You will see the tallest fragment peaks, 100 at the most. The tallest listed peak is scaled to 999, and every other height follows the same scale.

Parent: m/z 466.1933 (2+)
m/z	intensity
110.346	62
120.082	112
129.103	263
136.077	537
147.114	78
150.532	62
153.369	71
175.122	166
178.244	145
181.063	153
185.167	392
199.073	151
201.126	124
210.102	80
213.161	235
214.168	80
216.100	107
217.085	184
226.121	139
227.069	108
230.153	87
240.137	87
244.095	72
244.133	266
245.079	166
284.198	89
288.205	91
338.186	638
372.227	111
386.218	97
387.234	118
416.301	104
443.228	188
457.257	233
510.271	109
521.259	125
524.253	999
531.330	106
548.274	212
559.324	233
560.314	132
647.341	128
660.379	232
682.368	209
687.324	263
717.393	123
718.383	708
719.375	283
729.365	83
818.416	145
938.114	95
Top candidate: EDYGEYR 0.85
Modified residues: none; Explained intensity: 29%; Cleavages seen: 4 of 6; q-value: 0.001; Protein's organism: Caenorhabditis elegans; Residues the ladder does not order: E1-D2, G4-E5
Interpreted peaks: {"175.122": "y1", "338.186": "y2", "524.253": "y4", "245.079": "b2", "227.069": "b2-H2O", "217.085": "a2", "136.077": "Y immonium"}

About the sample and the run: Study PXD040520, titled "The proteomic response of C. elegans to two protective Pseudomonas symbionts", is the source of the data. The sample was obtained from Caenorhabditis elegans. The digesting enzyme was trypsin. The peptide ions were fragmented by HCD; the mass spectrometer was Orbitrap Fusion Lumos.